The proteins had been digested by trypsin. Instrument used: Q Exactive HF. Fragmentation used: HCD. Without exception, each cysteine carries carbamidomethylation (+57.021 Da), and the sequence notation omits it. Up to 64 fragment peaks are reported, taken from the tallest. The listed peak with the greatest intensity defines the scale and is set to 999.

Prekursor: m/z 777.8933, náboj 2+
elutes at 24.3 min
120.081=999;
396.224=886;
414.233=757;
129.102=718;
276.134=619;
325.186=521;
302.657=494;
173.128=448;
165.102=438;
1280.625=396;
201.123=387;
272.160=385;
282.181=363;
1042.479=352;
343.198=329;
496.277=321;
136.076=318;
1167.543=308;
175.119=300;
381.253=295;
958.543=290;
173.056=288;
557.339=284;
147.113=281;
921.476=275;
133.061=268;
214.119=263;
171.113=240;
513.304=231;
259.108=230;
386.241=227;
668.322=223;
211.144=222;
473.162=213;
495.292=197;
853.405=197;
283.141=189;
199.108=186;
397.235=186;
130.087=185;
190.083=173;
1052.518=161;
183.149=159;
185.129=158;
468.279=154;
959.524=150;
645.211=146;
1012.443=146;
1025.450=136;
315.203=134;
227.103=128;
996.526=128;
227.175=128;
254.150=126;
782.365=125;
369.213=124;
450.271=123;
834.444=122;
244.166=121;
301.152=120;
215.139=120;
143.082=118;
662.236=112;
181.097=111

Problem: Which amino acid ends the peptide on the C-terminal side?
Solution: N = asparagine.

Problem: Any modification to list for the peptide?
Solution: None to report.

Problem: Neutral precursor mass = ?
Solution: 1553.772 Da; that is (m/z − 1.00728) times 2.

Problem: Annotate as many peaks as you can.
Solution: [(133.061, "y1"), (190.083, "y2"), (662.236, "y7"), (1042.479, "y11"), (201.123, "b2"), (272.160, "b3"), (343.198, "b4"), (414.233, "b5"), (513.304, "b6"), (173.056, "y2-NH3"), (473.162, "y5-NH3"), (645.211, "y7-NH3"), (1025.450, "y11-NH3"), (254.150, "b3-H2O"), (325.186, "b4-H2O"), (396.224, "b5-H2O"), (495.292, "b6-H2O"), (173.128, "a2"), (244.166, "a3"), (315.203, "a4"), (386.241, "a5"), (214.119, "internal-AAA"), (282.181, "internal-PLA"), (496.277, "internal-PLAVD")]

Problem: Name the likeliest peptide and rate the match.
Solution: SLAAAVPLAVDGDNAGN
P(correct): 99%

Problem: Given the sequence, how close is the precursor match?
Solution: The calculated m/z comes out at 777.8916, for an error of +2.2 ppm.

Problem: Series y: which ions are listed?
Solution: y1, y2, y7 and y11.

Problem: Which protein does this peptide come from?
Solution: Sucrose synthase (LOC100840503, I1H037), residues 792 to 808.

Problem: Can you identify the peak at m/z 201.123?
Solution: The peak at m/z 201.123 is the ion b2, which here means the first 2 residues (SL), charge 1+.